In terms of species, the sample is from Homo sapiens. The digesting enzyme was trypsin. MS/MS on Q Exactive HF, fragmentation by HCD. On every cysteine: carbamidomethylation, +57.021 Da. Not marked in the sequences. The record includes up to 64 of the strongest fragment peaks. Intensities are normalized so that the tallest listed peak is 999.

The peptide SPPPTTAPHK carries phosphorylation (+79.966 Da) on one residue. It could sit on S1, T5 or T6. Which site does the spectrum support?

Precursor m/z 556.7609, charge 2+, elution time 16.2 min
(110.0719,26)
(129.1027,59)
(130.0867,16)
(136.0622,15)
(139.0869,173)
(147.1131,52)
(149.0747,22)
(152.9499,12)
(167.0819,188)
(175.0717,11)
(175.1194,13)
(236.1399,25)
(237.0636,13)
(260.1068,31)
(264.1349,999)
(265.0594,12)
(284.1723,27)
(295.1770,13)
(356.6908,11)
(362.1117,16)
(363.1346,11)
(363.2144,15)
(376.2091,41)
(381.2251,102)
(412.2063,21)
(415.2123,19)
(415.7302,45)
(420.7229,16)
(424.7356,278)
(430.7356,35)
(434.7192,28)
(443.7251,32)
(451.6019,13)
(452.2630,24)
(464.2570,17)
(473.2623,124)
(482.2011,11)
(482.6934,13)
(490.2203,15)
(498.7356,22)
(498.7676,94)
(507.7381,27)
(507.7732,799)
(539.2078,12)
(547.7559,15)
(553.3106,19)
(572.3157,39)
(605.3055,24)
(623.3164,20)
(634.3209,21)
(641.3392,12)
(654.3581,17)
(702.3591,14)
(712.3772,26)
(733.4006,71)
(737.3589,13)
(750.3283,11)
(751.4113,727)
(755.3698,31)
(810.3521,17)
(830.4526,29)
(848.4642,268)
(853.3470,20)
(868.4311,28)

The assignment to S1 agrees with y8 2+ at 424.7356, y7 at 751.4113 and y8 at 848.4642, while the assignment to T5 does not. The modification must be on S1, not on T6, to fit y8 2+ at 424.7356, y7 at 751.4113 and y8 at 848.4642. S[Phospho]PPPTTAPHK, with S1 as the site.

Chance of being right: 0.99
Ion assignments: b3-H3PO4 (264.1349), parent-H3PO4 2+ (507.7732), y7 (751.4113), y8 2+ (424.7356), y8 (848.4642), b2-H3PO4 (167.0819), y9 2+ (473.2623), y3 (381.2251), y7-H2O (733.4006), y1-H2O (129.1027), y1 (147.1131), y8-H2O 2+ (415.7302), y7 2+ (376.2091), y8-H2O (830.4526), b9-H3PO4 (868.4311), b9-H3PO4 2+ (434.7192), y2 (284.1723), immonium H (110.0719), y4 (452.2630), int. PTTAPH (605.3055), b7-H3PO4 (634.3209), y5 (553.3106), y9-H2O 2+ (464.2570), y6 (654.3581), y1-NH3 (130.0867), b3 (362.1117), parent-H2O 2+ (547.7559), y3-H2O (363.2144), a2 (237.0636), b2 (265.0594)